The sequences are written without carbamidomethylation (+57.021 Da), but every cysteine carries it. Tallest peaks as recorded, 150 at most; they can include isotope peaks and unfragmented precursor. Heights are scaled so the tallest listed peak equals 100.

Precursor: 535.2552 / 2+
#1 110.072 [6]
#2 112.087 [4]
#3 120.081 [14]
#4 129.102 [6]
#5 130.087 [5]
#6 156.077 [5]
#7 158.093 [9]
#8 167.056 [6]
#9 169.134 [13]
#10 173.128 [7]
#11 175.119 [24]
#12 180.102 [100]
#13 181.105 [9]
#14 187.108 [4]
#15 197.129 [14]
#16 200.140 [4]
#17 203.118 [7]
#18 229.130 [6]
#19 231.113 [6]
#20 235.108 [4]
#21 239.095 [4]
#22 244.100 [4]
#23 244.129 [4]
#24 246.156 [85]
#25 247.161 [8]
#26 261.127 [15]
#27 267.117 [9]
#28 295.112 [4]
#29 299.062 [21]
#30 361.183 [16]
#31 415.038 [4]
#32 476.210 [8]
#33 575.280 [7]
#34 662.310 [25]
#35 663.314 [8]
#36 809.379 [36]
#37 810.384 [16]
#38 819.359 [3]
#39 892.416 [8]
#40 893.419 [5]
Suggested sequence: IM[+15.9949]FSVDDAR (0.99)
Mods: oxidation on M2
Chemical formula: C45H72N12O16S
Calculated mass: 1068.4910 Da
Share of listed intensity explained: 61%
Observed mass: 1068.496 Da
Peak labels:
112.09 imm. R-NH3
120.08 imm. F
158.09 y1-NH3
175.12 y1
187.11 internal SV
197.13 b2-CH4SO
229.13 y2-NH3
235.11 internal FS
246.16 y2
247.16 y2+i
261.13 b2
267.12 internal M[+15.9949]F-CO
295.11 internal M[+15.9949]F
361.18 y3
476.21 y4
575.28 y5
662.31 y6
663.31 y6+i
809.38 y7
810.38 y7+i
892.42 y8-CH4SO
893.42 y8-CH4SO+i

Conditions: Cleavage enzyme: trypsin. Mass spectrometer: Q Exactive.